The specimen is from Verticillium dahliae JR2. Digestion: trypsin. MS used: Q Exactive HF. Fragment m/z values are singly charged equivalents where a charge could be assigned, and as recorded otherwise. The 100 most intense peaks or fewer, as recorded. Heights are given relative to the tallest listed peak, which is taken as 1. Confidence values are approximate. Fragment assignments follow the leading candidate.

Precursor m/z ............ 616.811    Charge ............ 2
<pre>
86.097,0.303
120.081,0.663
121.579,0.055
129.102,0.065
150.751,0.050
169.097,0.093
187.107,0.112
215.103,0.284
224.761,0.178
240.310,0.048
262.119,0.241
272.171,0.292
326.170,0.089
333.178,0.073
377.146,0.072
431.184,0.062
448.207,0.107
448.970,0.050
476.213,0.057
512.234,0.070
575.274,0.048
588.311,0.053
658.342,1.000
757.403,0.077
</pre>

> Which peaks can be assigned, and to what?
- 333.178: y3
- 448.207: y4
- 658.342: y6
- 757.403: y7
- 215.103: b2
- 476.213: b4
- 575.274: b5
- 129.102: y1-H2O
- 431.184: y4-NH3
- 187.107: a2
- 262.119: internal FN
- 326.170: internal PLD
- 377.146: internal DFN
- 512.234: internal PLDAD
- 86.097: imm. L/I
- 120.081: imm. F

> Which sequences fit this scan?
VDFNVPLDADK, 99%

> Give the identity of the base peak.
You are looking at y6 at m/z 658.342, which corresponds to the last 6 residues (PLDADK), charge 1+.

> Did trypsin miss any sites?
No site was missed.